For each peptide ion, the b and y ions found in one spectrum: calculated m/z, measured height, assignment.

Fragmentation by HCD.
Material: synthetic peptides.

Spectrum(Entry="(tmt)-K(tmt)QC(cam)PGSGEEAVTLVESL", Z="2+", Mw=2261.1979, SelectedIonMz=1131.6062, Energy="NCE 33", ions=[(132.102,2,"y1"),(219.134,4,"y2"),(348.177,2,"y3"),(447.245,1,"y4"),(587.428,5,"b1"),(651.847,12,"b8^2+"),(661.377,1,"y6"),(715.487,5,"b2"),(716.369,41,"b9^2+"),(751.887,85,"b10^2+"),(801.422,88,"b11^2+"),(851.945,100,"b12^2+"),(875.517,7,"b3"),(908.487,40,"b13^2+"),(958.022,24,"b14^2+"),(1022.543,17,"b15^2+"),(1029.592,1,"b5"),(1066.059,4,"b16^2+"),(1116.624,2,"b6"),(1302.688,3,"b8"),(1431.730,3,"b9"),(1502.767,4,"b10"),(1601.836,4,"b11")])

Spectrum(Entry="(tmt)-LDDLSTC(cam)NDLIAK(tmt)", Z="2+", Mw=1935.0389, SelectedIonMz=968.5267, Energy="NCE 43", ions=[(343.254,24,"b1"),(376.276,43,"y1"),(447.313,46,"y2"),(458.281,45,"b2"),(560.397,14,"y3"),(573.308,100,"b3"),(673.481,12,"y4"),(686.392,17,"b4"),(773.424,13,"b5"),(788.508,2,"y5"),(874.472,5,"b6"),(902.551,2,"y6"),(1034.503,2,"b7"),(1062.582,2,"y7"),(1148.546,2,"b8"),(1163.629,1,"y8"),(1250.661,1,"y9"),(1263.572,18,"b9"),(1376.656,3,"b10")])

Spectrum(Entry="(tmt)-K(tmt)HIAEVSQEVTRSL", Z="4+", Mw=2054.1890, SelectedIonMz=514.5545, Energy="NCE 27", ions=[(110.071,1,"Imm-H"),(132.102,3,"y1"),(219.134,2,"y2"),(279.862,1,"b3^3+"),(288.179,4,"y5^2+"),(303.541,5,"b4^3+"),(346.555,25,"b5^3+"),(362.747,10,"b2^2+"),(375.235,7,"y3"),(379.578,16,"b6^3+"),(408.589,20,"b7^3+"),(416.730,3,"y7^2+"),(419.289,10,"b3^2+"),(451.275,8,"b8^3+"),(454.808,16,"b4^2+"),(460.246,2,"y8^2+"),(476.283,57,"y4"),(494.289,13,"b9^3+"),(519.329,100,"b5^2+"),(560.994,1,"b11^3+"),(568.863,70,"b6^2+"),(575.351,53,"y5"),(612.379,35,"b7^2+"),(613.028,3,"b12^3+"),(642.039,2,"b13^3+"),(676.409,22,"b8^2+"),(704.394,43,"y6"),(740.930,21,"b9^2+"),(832.452,8,"y7"),(919.484,4,"y8")])

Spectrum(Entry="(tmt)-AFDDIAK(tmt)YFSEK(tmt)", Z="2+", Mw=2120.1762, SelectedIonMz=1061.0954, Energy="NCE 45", ions=[(301.207,32,"b1"),(376.276,21,"y1"),(448.276,11,"b2"),(505.318,7,"y2"),(563.303,33,"b3"),(592.350,13,"y3"),(610.358,2,"b7^2+"),(665.892,1,"y7^2+"),(678.330,100,"b4"),(739.419,10,"y4"),(791.414,18,"b5"),(862.451,16,"b6"),(902.482,11,"y5"),(1219.709,5,"b7"),(1259.740,2,"y6"),(1330.777,2,"y7"),(1382.772,1,"b8")])

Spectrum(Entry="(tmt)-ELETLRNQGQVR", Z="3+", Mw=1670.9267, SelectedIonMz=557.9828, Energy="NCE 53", ions=[(175.119,74,"y1"),(274.187,11,"y2"),(359.213,100,"b1"),(402.246,4,"y3"),(459.267,17,"y4"),(472.297,56,"b2"),(486.290,7,"b6^2+"),(543.311,5,"b7^2+"),(587.326,9,"y5"),(601.339,58,"b3"),(607.341,1,"b8^2+"),(635.851,2,"b9^2+"),(657.368,2,"y11^2+"),(701.369,13,"y6"),(702.387,24,"b4"),(815.471,6,"b5")])

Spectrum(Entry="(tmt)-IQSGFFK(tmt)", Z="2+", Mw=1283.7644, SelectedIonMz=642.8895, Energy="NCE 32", ions=[(343.254,97,"b1"),(376.276,48,"y1"),(471.313,61,"b2"),(523.344,37,"y2"),(558.345,25,"b3"),(615.366,20,"b4"),(670.413,16,"y3"),(727.434,41,"y4"),(762.435,33,"b5"),(814.466,71,"y5"),(909.503,25,"b6"),(942.525,100,"y6")])

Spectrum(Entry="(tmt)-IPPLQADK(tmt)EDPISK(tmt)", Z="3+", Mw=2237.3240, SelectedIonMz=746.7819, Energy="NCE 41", ions=[(343.254,60,"b1"),(376.276,18,"y1"),(440.307,4,"b2"),(463.308,37,"y2"),(576.392,6,"y3"),(637.890,17,"y7^2+"),(650.444,2,"b4"),(673.445,100,"y4"),(695.403,2,"y8^2+"),(730.922,5,"y9^2+"),(778.502,1,"b5"),(783.451,4,"b10^2+"),(794.951,5,"y10^2+"),(851.493,4,"y11^2+"),(900.019,11,"y12^2+"),(917.514,6,"y6"),(948.546,16,"y13^2+"),(964.567,2,"b7"),(1274.772,2,"y7"),(1389.799,1,"y8"),(1460.836,1,"y9")])

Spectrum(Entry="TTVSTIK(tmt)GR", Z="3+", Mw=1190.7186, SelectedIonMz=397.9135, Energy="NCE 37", ions=[(175.119,36,"y1"),(203.103,19,"b2"),(232.140,6,"y2"),(295.203,6,"y3^2+"),(351.745,10,"y4^2+"),(402.269,18,"y5^2+"),(445.785,100,"y6^2+"),(495.319,74,"y7^2+"),(545.843,15,"y8^2+"),(589.398,4,"y3"),(702.482,3,"y4"),(803.530,6,"y5"),(890.562,11,"y6")])

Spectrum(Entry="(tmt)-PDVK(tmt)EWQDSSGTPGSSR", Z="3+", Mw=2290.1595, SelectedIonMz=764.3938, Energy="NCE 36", ions=[(175.119,55,"y1"),(262.151,7,"y2"),(349.183,3,"y3"),(442.250,72,"b2"),(449.792,12,"b4^2+"),(503.257,38,"y5"),(514.313,43,"b5^2+"),(541.318,9,"b3"),(604.305,3,"y6"),(607.353,24,"b6^2+"),(661.326,16,"y7"),(671.382,29,"b7^2+"),(728.895,74,"b8^2+"),(748.358,16,"y8"),(772.411,12,"b9^2+"),(815.927,9,"b10^2+"),(835.390,100,"y9"),(844.438,24,"b11^2+"),(875.932,17,"y14^2+"),(894.962,31,"b12^2+"),(925.466,50,"y15^2+"),(950.417,29,"y10"),(971.999,9,"b14^2+"),(1015.515,17,"b15^2+"),(1059.031,36,"b16^2+"),(1078.476,24,"y11"),(1264.555,26,"y12"),(1393.598,7,"y13")])

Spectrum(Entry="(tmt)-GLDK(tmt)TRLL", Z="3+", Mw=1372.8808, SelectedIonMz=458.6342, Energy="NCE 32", ions=[(132.102,10,"y1"),(245.186,8,"y2"),(287.192,7,"b1"),(400.276,14,"b2"),(430.300,100,"y5^2+"),(436.784,58,"b4^2+"),(487.308,43,"b5^2+"),(487.813,28,"y6^2+"),(515.303,60,"b3"),(544.355,26,"y7^2+")])